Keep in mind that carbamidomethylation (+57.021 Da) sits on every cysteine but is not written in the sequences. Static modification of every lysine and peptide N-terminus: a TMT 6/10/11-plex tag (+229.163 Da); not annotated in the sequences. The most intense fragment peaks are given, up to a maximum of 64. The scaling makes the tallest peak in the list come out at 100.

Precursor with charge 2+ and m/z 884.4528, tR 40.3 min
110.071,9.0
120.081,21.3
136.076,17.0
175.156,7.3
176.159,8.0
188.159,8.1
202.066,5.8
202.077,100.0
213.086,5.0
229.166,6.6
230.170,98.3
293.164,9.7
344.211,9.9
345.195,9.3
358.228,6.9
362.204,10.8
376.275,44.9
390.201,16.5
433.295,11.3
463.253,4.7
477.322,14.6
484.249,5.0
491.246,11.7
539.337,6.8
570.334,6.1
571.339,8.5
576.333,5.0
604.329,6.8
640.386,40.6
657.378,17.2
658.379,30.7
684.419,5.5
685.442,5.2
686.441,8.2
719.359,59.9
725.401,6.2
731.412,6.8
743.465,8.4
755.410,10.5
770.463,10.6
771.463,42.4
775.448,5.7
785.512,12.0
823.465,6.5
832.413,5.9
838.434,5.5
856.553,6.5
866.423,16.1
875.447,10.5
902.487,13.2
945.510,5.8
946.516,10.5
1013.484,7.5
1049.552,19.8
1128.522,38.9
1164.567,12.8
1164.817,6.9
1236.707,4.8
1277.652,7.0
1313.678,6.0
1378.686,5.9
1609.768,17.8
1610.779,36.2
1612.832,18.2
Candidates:
- CTLDFFDYTK [0.99]
Modifications: only the fixed ones | Chemical formula: C76[13C]8H124N14[15N]2O23S | Monoisotopic mass: 1766.8955 Da | Precursor mass error: -2.5 ppm | Cleavages seen: 9 of 9 | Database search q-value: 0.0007 | Observed mass: 1766.891 Da
Peaks accounted for:
110.071,9.0 n/a
120.081,21.3 F immonium
136.076,17.0 Y immonium
175.156,7.3 n/a
176.159,8.0 n/a
188.159,8.1 n/a
202.066,5.8 n/a
202.077,100.0 n/a
213.086,5.0 n/a
229.166,6.6 n/a
230.170,98.3 tag ion
293.164,9.7 n/a
344.211,9.9 n/a
345.195,9.3 n/a
358.228,6.9 n/a
362.204,10.8 a1
376.275,44.9 y1
390.201,16.5 b1
433.295,11.3 n/a
463.253,4.7 a2
477.322,14.6 y2
484.249,5.0 n/a
491.246,11.7 b2
539.337,6.8 n/a
570.334,6.1 n/a
571.339,8.5 n/a
576.333,5.0 a3
604.329,6.8 b3
640.386,40.6 y3
657.378,17.2 n/a
658.379,30.7 n/a
684.419,5.5 n/a
685.442,5.2 n/a
686.441,8.2 n/a
719.359,59.9 b4
725.401,6.2 n/a
731.412,6.8 n/a
743.465,8.4 n/a
755.410,10.5 y4
770.463,10.6 n/a
771.463,42.4 n/a
775.448,5.7 n/a
785.512,12.0 n/a
823.465,6.5 n/a
832.413,5.9 n/a
838.434,5.5 a5
856.553,6.5 n/a
866.423,16.1 b5
875.447,10.5 prec-H2O²⁺
902.487,13.2 y5
945.510,5.8 n/a
946.516,10.5 n/a
1013.484,7.5 b6
1049.552,19.8 y6
1128.522,38.9 b7
1164.567,12.8 y7
1164.817,6.9 n/a
1236.707,4.8 n/a
1277.652,7.0 y8
1313.678,6.0 n/a
1378.686,5.9 y9
1609.768,17.8 n/a
1610.779,36.2 n/a
1612.832,18.2 n/a

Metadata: The sample material stems from Chryseobacterium sp. P567. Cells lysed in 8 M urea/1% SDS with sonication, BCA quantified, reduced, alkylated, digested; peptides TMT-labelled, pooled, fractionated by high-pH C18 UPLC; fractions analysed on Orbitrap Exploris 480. The sample: strain: WX1; material: cells; time: 24 h; medium: doxycycline degradation medium. The sample was digested using trypsin. Instrument used: Orbitrap Exploris 480. Fragmentation used: HCD.